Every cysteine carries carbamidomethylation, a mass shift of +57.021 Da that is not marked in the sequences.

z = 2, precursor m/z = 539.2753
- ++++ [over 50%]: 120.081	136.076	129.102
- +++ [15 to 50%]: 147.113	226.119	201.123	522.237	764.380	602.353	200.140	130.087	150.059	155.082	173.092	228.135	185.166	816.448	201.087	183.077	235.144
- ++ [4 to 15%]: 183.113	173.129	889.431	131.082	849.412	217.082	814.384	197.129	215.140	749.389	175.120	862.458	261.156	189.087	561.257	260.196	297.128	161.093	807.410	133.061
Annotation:
150.059,y(1)
297.128,y(2)
522.237,y(4)
764.380,y(6)
201.087,b(2)
183.077,b(2)-H2O
173.092,a(2)
120.081,imm(F)
Peptide matches:
#1 EAINKPQFM: 0.99
Elemental formula: C48H76N12O14S
Theoretical neutral mass: 1076.5325 Da
Matched intensity: 26%
Bonds covered: 5 of 8
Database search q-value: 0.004
Measured neutral mass: 1076.536 Da
Peptide ends: one end was not made by the enzyme
Order not shown by the fragments: E1-A2, N4-K5, P6-Q7

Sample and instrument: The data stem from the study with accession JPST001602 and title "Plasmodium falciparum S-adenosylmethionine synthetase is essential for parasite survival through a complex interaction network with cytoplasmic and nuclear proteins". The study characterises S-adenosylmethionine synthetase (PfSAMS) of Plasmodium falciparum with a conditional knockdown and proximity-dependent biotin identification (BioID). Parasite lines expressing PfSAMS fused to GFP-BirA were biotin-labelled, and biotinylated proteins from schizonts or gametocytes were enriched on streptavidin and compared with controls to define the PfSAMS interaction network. Sample conditions: organism: Plasmodium falciparum; strain: NF54; extract: streptavidin pull-down of biotinylated proteins; method: nanoLC-MS/MS Orbitrap Exploris 480 DDA positive mode. Protein cleavage by trypsin. Note that fragmentation was by HCD.